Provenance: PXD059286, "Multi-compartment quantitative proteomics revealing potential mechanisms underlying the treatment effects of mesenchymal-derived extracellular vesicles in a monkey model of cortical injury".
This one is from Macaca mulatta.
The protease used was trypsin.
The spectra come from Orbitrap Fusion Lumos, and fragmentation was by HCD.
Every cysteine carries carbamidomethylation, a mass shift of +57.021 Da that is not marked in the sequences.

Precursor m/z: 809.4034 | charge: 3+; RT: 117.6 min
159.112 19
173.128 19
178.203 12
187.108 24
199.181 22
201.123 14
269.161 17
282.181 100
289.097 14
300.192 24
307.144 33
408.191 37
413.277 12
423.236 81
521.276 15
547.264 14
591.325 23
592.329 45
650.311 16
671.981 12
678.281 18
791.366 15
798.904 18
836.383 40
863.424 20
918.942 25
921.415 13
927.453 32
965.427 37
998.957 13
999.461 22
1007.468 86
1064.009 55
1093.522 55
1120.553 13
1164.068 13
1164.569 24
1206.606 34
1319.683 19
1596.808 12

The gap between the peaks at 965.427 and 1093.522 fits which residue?
The distance between the peaks is 128.095, which fits the residue mass of lysine (K), 128.095.

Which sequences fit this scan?
  VSLLCQENYLIKEGEEITCK - firm

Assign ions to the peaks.
159.112 (a2); 173.128 (internal SL-CO); 187.108 (b2); 201.123 (internal SL); 282.181 (b3-H2O); 289.097 (internal CQ); 300.192 (b3); 307.144 (y2); 408.191 (y3); 413.277 (b4); 521.276 (y4); 547.264 (y9(2+)); 798.904 (y13(2+)); 836.383 (y7); 863.424 (y14(2+)); 918.942 (y15-NH3(2+)); 927.453 (y15(2+)); 965.427 (y8); 998.957 (y16-NH3(2+)); 999.461 (y16-NH3(2+)+i); 1007.468 (y16(2+)); 1064.009 (y17(2+)); 1093.522 (y9); 1120.553 (y18(2+)); 1164.068 (y19(2+)); 1164.569 (y19(2+)+i); 1206.606 (y10); 1319.683 (y11); 1596.808 (y13)

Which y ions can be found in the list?
y2, y3, y4, y7, y8, y9, y10, y11, y13, y14, y15, y16, y17, y18 and y19.

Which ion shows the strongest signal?
m/z 282.181 = b3-H2O; the first 3 residues (VSL), charge 1+ after loss of water.